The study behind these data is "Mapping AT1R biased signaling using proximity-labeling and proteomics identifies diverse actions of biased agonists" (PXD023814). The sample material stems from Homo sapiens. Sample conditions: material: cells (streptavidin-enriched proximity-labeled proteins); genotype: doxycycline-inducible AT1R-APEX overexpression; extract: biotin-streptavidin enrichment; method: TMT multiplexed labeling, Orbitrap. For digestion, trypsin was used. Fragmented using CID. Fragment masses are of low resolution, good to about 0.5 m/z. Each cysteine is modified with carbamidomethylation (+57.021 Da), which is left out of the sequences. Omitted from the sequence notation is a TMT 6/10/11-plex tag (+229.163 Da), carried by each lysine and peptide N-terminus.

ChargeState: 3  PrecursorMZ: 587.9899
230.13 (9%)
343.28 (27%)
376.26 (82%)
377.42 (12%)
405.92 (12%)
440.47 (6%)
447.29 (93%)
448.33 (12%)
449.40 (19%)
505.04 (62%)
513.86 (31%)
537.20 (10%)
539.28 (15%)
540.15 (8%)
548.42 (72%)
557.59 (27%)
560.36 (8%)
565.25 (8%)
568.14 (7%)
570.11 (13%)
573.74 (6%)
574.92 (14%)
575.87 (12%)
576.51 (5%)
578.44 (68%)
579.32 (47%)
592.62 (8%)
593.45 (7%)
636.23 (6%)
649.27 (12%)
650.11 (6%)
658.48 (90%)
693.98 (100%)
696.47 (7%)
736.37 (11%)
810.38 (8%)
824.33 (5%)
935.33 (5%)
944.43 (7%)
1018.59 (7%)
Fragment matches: 693.98 (b11++), 447.29 (y2), 658.48 (b10++), 376.26 (y1), 548.42 (b8-H2O++), 578.44 (y3), 505.04 (b7-H2O++), 513.86 (b7++), 557.59 (b8++), 343.28 (b1), 449.40 (b6++), 649.27 (y4 or b10-H2O++), 448.33 (y2 iso1), 377.42 (y1 iso1), 405.92 (b5++), 736.37 (y5), 560.36 (y3-H2O), 810.38 (b5), 696.47 (b4)
Ranked matches:
1. IPQQNSESAMAK | 0.99
Modifications: only the fixed ones | Formula: C69[13C]8H130N18[15N]2O24S | Precursor error: -1.0 ppm | Matched intensity: 78% | Protein match: Polyadenylate-binding protein-interacting protein 1 (PAIP1, Q9H074) | Species: Homo sapiens | Precursor neutral mass: 1760.948 Da